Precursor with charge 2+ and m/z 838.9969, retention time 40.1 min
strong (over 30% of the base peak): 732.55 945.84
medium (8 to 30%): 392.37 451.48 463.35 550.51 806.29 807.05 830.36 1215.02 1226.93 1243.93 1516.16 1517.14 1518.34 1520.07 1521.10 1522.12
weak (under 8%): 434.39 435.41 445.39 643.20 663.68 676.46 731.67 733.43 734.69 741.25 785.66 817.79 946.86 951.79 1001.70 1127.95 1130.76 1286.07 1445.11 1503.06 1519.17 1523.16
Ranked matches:
1. (tmtpro)-SAPGDPNALVK(tmtpro) (secure)
Chemical formula: C62[13C]14H127N15[15N]4O22
Intensity explained: 66%
Backbone bonds with an ion: 7 of 10
Protein match: Fanconi anemia core complex-associated protein 100 (FAAP100, Q0VG06)
Residues: 263-273
Protein's organism: Homo sapiens
Neutral mass: 1675.979 Da
Annotated peaks: [(451.48, "y1+"), (550.51, "y2+"), (663.68, "y3+"), (734.69, "y4+"), (945.84, "y6+"), (1215.02, "y9+"), (1286.07, "y10+"), (392.37, "b1+"), (463.35, "b2+"), (732.55, "b5+"), (1127.95, "b9+"), (1226.93, "b10+"), (434.39, "y1-NH3+"), (445.39, "b2-H2O+"), (435.41, "a2+"), (830.36, "prec-H2O++"), (733.43, "b5+ isotope"), (946.86, "y6+ isotope")]

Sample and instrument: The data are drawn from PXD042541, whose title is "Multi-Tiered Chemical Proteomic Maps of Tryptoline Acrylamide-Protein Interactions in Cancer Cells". Sample source (organism): Homo sapiens. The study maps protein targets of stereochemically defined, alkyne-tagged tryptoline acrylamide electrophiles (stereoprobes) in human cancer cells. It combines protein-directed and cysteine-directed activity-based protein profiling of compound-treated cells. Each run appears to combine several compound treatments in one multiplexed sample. Sample conditions: strain: Ramos; material: cells. Proteolysis was carried out with trypsin. Fragmentation mode: CID. Expect fragment mass errors of up to 0.5 m/z.